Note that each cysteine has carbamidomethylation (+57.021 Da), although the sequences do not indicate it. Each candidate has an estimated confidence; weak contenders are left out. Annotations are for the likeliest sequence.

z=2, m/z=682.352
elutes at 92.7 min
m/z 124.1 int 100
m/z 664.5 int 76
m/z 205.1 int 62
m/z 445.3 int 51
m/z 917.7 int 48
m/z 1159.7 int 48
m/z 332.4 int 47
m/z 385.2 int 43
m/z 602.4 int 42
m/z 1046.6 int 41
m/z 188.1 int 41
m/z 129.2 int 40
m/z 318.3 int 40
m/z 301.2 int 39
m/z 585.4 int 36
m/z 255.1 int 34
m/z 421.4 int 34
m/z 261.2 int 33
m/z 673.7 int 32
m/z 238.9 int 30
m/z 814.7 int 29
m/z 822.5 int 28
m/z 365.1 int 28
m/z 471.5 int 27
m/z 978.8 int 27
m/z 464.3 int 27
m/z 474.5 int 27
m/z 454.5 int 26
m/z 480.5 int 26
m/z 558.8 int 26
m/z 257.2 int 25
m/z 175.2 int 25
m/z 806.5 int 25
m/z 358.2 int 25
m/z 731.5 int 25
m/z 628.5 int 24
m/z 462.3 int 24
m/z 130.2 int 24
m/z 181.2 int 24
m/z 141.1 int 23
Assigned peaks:
261.2  y2+ +NK
332.4  y3+ +A
445.3  y4+ +L
917.7  y8+
1046.6  y9+ +E
1159.7  y10+ +I
205.1  b2+ +GM(+15.99)
318.3  b3+ +I
806.5  b7+
129.2  y1-H2O+
673.7  prec-H2O++
Assignment: GM(+15.99)IEDLMLLANK
Assignment confidence: 99%
Theoretical neutral mass: 1362.6887 Da
Bond coverage: 7 of 11
Taxon: Deinococcus radiodurans
Order not fixed by the main ion series: G1-M2, D5-M7, N11-K12

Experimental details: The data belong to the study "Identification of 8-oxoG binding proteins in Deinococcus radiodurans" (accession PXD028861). The sample was taken from Deinococcus radiodurans R1 = ATCC 13939 = DSM 20539. Recorded for this sample: strain: R1 (ATCC 13939); material: whole-cell lysate; genotype: wild type; treatment: 8-oxoG-modified RNA bait; medium: TGY; time: harvested at OD600 0.8; extract: RNA affinity pull-down eluate. The protein sample was treated with trypsin for digestion. These are HCD spectra. MS2 resolution: low (0.5 m/z tolerance).